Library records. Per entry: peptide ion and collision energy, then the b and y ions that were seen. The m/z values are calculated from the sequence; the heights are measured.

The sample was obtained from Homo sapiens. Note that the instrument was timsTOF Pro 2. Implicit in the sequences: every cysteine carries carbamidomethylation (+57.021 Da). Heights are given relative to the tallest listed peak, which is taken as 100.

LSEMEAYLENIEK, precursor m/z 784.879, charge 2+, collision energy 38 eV
276.1554	46.9 "y(2)"
330.1660	44.8 "b(3)"
389.2395	50.3 "y(3)"
461.2065	41.3 "b(4)"
503.2824	58.1 "y(4)"
590.2490	53.1 "b(5)"
632.3250	69.2 "y(5)"
661.2861	73.4 "b(6)"
745.4091	100.0 "y(6)"
824.3495	27.3 "b(7)"
908.4724	87.4 "y(7)"
937.4335	47.6 "b(8)"
979.5095	54.5 "y(8)"
1066.4762	23.8 "b(9)"
1108.5521	68.6 "y(9)"
1180.5190	46.9 "b(10)"
1239.5925	36.4 "y(10)"
1293.6031	7.0 "b(11)"
1368.6351	30.1 "y(11)"
1455.6672	20.3 "y(12)"

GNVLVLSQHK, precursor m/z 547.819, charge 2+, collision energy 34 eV
271.1401	52.6 "b(3)"
284.1717	30.6 "y(2)"
384.2242	21.1 "b(4)"
412.2303	21.1 "y(3)"
483.2926	12.2 "b(5)"
499.2623	65.1 "y(4)"
612.3464	100.0 "y(5)"
683.4086	14.5 "b(7)"
711.4148	53.6 "y(6)"
824.4988	43.8 "y(7)"
923.5673	17.4 "y(8)"

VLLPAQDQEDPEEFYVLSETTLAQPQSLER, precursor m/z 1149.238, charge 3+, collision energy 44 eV
504.2776	44.3 "y(4)"
622.3923	58.6 "b(6)"
729.3890	100.0 "y(6)"
730.3730	90.0 "y(13)^2"
737.4192	98.6 "b(7)"
857.4476	94.3 "y(7)"
865.4778	80.0 "b(8)"
928.4847	81.5 "y(8)"
994.5204	88.6 "b(9)"
1041.5687	80.0 "y(9)"
1142.6165	32.9 "y(10)"
1243.6641	74.3 "y(11)"

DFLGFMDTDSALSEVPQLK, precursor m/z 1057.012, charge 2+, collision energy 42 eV
376.1867	76.4 "b(3)"
433.2082	44.9 "b(4)"
485.3082	100.0 "y(4)"
580.2766	71.9 "b(5)"
584.3766	39.3 "y(5)"
711.3171	24.7 "b(6)"
713.4192	46.1 "y(6)"
800.4512	48.3 "y(7)"
826.3440	60.7 "b(7)"
913.5353	57.3 "y(8)"
927.3917	68.6 "b(8)"
984.5724	32.6 "y(9)"
1042.4186	36.0 "b(9)"
1071.6045	25.9 "y(10)"
1402.7061	10.1 "y(13)"
1529.6465	57.3 "b(14)"
1533.7465	48.3 "y(14)"

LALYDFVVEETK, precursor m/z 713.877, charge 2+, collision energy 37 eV
377.2031	41.2 "y(3)"
506.2457	47.4 "y(4)"
576.3028	10.3 "b(5)"
605.3141	34.0 "y(5)"
704.3825	80.4 "y(6)"
851.4509	63.9 "y(7)"
966.4778	100.0 "y(8)"
1129.5411	36.1 "y(9)"
1242.6252	53.6 "y(10)"
1313.6624	56.7 "y(11)"

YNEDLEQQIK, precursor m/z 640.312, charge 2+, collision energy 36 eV
278.1135	12.5 "b(2)"
407.1561	62.5 "b(3)"
516.3140	80.0 "y(4)"
522.1830	100.0 "b(4)"
645.3566	58.7 "y(5)"
758.4407	62.5 "y(6)"
873.4677	70.0 "y(7)"
1002.5102	63.8 "y(8)"
1116.5531	53.8 "y(9)"

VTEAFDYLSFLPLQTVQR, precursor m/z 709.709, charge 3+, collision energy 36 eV
401.2031	17.1 "b(4)"
402.2459	11.4 "y(3)"
421.2481	16.3 "y(7)^2"
503.2936	15.2 "y(4)"
548.2715	21.1 "b(5)"
631.3522	34.7 "y(5)"
663.2985	17.3 "b(6)"
744.4363	12.7 "y(6)"
826.3618	28.5 "b(7)"
841.4890	100.0 "y(7)"
939.4458	10.8 "b(8)"
954.5731	14.6 "y(8)"
1026.4779	23.0 "b(9)"
1101.6415	3.3 "y(9)"
1173.5463	17.6 "b(10)"
1188.6736	10.6 "y(10)"
1301.7576	13.0 "y(11)"